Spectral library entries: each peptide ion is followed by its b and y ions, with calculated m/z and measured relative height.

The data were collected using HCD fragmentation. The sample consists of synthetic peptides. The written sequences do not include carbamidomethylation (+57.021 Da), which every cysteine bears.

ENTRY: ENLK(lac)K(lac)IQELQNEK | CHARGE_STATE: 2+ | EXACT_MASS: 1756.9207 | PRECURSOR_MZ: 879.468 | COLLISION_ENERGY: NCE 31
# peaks
  147.113 : 80 <y1>
  244.093 : 81 <b2>
  357.177 : 59 <b3>
  390.198 : 49 <y3>
  518.257 : 46 <y4>
  557.293 : 24 <b4>
  631.341 : 30 <y5>
  701.383 : 36 <y10++>
  757.409 : 16 <b5>
  760.384 : 26 <y6>
  814.946 : 4 <y12++>
  870.493 : 13 <b6>
  888.442 : 100 <y7>
  1001.526 : 83 <y8>
  1127.594 : 4 <b8>
  1201.642 : 70 <y9>
  1368.737 : 6 <b10>
  1401.758 : 29 <y10>
//

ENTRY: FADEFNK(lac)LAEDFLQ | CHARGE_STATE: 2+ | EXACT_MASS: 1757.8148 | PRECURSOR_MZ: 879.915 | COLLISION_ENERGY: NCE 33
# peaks
  147.076 : 100 <y1>
  260.160 : 58 <y2>
  334.140 : 15 <b3>
  407.229 : 7 <y3>
  462.709 : 13 <b7++>
  463.182 : 18 <b4>
  519.251 : 7 <b8++>
  610.251 : 7 <b5>
  722.336 : 5 <y6>
  724.294 : 8 <b6>
  835.420 : 7 <y7>
  924.410 : 34 <b7>
  1037.494 : 19 <b8>
//

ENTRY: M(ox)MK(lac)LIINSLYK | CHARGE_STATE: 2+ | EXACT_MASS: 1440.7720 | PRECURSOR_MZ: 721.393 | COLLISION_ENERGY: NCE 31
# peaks
  147.113 : 37 <y1>
  279.083 : 82 <b2>
  310.176 : 52 <y2>
  353.187 : 1 <b5++>
  369.213 : 1 <y6++>
  423.260 : 14 <y3>
  479.199 : 88 <b3>
  510.292 : 21 <y4>
  566.809 : 1 <b9++>
  582.355 : 2 <y9++>
  592.283 : 46 <b4>
  624.335 : 55 <y5>
  705.367 : 23 <b5>
  737.419 : 92 <y6>
  818.451 : 7 <b6>
  850.503 : 100 <y7>
  963.587 : 97 <y8>
  1163.703 : 70 <y9>
  1295.674 : 1 <b10>
//

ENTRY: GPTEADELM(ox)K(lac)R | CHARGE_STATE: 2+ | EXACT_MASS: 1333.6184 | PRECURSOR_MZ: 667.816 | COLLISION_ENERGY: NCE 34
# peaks
  155.081 : 15 <b2>
  175.119 : 100 <y1>
  256.129 : 15 <b3>
  522.270 : 10 <y3>
  764.397 : 7 <y5>
  879.424 : 14 <y6>
  950.461 : 17 <y7>
  1079.504 : 11 <y8>
  1180.551 : 6 <y9>
//

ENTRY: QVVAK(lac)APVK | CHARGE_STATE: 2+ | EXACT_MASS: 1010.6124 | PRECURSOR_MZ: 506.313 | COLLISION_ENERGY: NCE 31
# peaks
  147.113 : 46 <y1>
  228.134 : 23 <b2>
  307.697 : 7 <y5++>
  327.203 : 7 <b3>
  335.200 : 1 <b6++>
  343.234 : 97 <y3>
  392.750 : 17 <y7++>
  398.240 : 3 <b4>
  414.271 : 52 <y4>
  614.387 : 48 <y5>
  669.393 : 1 <b6>
  685.424 : 94 <y6>
  784.493 : 100 <y7>
  883.561 : 4 <y8>
//

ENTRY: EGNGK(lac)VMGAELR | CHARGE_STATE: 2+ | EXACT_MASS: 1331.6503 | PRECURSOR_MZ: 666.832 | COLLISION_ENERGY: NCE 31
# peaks
  175.119 : 27 <y1>
  187.071 : 6 <b2>
  288.203 : 25 <y2>
  301.114 : 9 <b3>
  417.246 : 14 <y3>
  488.283 : 15 <y4>
  545.304 : 67 <y5>
  558.252 : 6 <b5>
  573.800 : 2 <y10++>
  602.311 : 3 <y11++>
  657.320 : 10 <b6>
  676.345 : 100 <y6>
  775.413 : 100 <y7>
  788.361 : 11 <b7>
  975.529 : 14 <y8>
  1032.551 : 17 <y9>
  1146.594 : 1 <y10>
  1203.615 : 1 <y11>
//

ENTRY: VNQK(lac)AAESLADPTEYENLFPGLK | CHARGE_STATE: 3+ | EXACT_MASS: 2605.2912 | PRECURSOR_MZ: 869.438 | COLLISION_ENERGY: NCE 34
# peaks
  147.113 : 56 <y1>
  214.119 : 12 <b2>
  260.197 : 13 <y2>
  342.177 : 10 <b3>
  414.271 : 100 <y4>
  542.293 : 21 <b4>
  561.340 : 31 <y5>
  613.330 : 16 <b5>
  674.424 : 10 <y6>
  684.367 : 11 <b6>
  704.361 : 15 <y12++>
  788.466 : 14 <y7>
  917.509 : 17 <y8>
  1080.572 : 21 <y9>
  1174.058 : 17 <b21++>
  1209.615 : 13 <y10>
  1230.600 : 11 <b22++>
  1310.663 : 25 <y11>
  1407.715 : 23 <y12>
//

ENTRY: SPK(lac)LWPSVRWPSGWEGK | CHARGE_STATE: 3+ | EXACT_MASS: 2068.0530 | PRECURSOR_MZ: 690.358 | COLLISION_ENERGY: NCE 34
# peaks
  147.113 : 100 <y1>
  185.092 : 29 <b2>
  204.134 : 21 <y2>
  380.685 : 14 <y7++>
  385.208 : 21 <b3>
  498.292 : 20 <b4>
  644.825 : 12 <y11++>
  663.310 : 12 <y6>
  760.362 : 36 <y7>
  1201.611 : 10 <y10>
  1288.643 : 57 <y11>
  1385.696 : 10 <y12>
  1684.859 : 14 <y14>
//

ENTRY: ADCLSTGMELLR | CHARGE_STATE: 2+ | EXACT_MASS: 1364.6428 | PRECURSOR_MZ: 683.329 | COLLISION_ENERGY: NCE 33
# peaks
  175.119 : 70 <y1>
  187.071 : 8 <b2>
  288.203 : 15 <y2>
  347.102 : 38 <b3>
  401.287 : 7 <y3>
  661.370 : 45 <y5>
  718.392 : 35 <y6>
  819.439 : 37 <y7>
  906.471 : 100 <y8>
  1019.555 : 22 <y9>
  1179.586 : 9 <y10>
  1191.538 : 7 <b11>
//

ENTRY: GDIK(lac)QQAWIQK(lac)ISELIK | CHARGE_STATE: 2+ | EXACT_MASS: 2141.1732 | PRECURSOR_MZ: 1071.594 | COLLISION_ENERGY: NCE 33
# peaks
  147.113 : 99 <y1>
  173.056 : 17 <b2>
  260.197 : 20 <y2>
  286.140 : 20 <b3>
  373.281 : 27 <y3>
  486.256 : 37 <b4>
  502.324 : 13 <y4>
  589.356 : 100 <y5>
  614.314 : 14 <b5>
  702.440 : 31 <y6>
  813.410 : 15 <b7>
  902.556 : 36 <y7>
  1030.614 : 57 <y8>
  1143.698 : 64 <y9>
  1329.778 : 67 <y10>
  1400.815 : 67 <y11>
  1528.873 : 60 <y12>
  1656.932 : 29 <y13>
//

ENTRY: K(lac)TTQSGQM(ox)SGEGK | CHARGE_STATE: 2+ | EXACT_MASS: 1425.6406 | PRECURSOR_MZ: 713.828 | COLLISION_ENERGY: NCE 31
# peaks
  147.113 : 32 <y1>
  204.134 : 74 <y2>
  302.171 : 98 <b2>
  333.177 : 10 <y3>
  390.198 : 48 <y4>
  403.219 : 86 <b3>
  477.230 : 15 <y5>
  624.266 : 14 <y6>
  809.346 : 26 <y8>
  896.378 : 100 <y9>
  950.425 : 62 <b8>
  1024.436 : 18 <y10>
  1094.478 : 8 <b10>
  1125.484 : 17 <y11>
  1226.532 : 10 <y12>
//

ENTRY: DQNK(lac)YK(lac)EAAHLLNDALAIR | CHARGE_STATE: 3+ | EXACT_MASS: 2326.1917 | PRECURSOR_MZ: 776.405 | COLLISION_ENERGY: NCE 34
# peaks
  175.119 : 100 <y1>
  244.093 : 71 <b2>
  288.203 : 12 <y2>
  358.136 : 14 <b3>
  359.240 : 14 <y3>
  543.361 : 35 <y5>
  558.252 : 24 <b4>
  568.333 : 19 <y10++>
  603.851 : 10 <y11++>
  639.370 : 13 <y12++>
  658.388 : 16 <y6>
  703.891 : 15 <y13++>
  772.431 : 36 <y7>
  803.949 : 34 <y14++>
  885.515 : 72 <y8>
  985.539 : 26 <y16++>
  998.599 : 60 <y9>
  1042.560 : 21 <y17++>
  1135.658 : 53 <y10>
  1206.695 : 27 <y11>
  1277.732 : 26 <y12>
  1406.775 : 19 <y13>
//

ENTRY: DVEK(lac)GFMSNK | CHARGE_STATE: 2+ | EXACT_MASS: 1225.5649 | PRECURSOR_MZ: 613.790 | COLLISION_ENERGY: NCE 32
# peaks
  147.113 : 53 <y1>
  215.103 : 76 <b2>
  261.156 : 17 <y2>
  301.145 : 2 <b5++>
  344.145 : 10 <b3>
  348.188 : 58 <y3>
  442.221 : 17 <y7++>
  479.228 : 36 <y4>
  506.742 : 9 <y8++>
  601.283 : 3 <b5>
  626.297 : 15 <y5>
  683.318 : 100 <y6>
  748.351 : 2 <b6>
  879.392 : 1 <b7>
  883.434 : 55 <y7>
  966.424 : 2 <b8>
  1012.477 : 58 <y8>
//

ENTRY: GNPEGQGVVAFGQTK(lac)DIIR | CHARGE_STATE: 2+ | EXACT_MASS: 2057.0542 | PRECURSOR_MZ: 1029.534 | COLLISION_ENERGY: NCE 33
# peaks
  175.119 : 51 <y1>
  269.124 : 8 <b3>
  401.287 : 23 <y3>
  516.314 : 8 <y4>
  583.247 : 6 <b6>
  739.337 : 9 <b8>
  817.478 : 15 <y6>
  944.002 : 16 <y17++>
  1002.558 : 61 <y8>
  1149.626 : 51 <y9>
  1220.663 : 96 <y10>
  1319.732 : 100 <y11>
  1418.800 : 13 <y12>
  1475.822 : 59 <y13>
  1660.902 : 24 <y15>
  1789.944 : 7 <y16>
//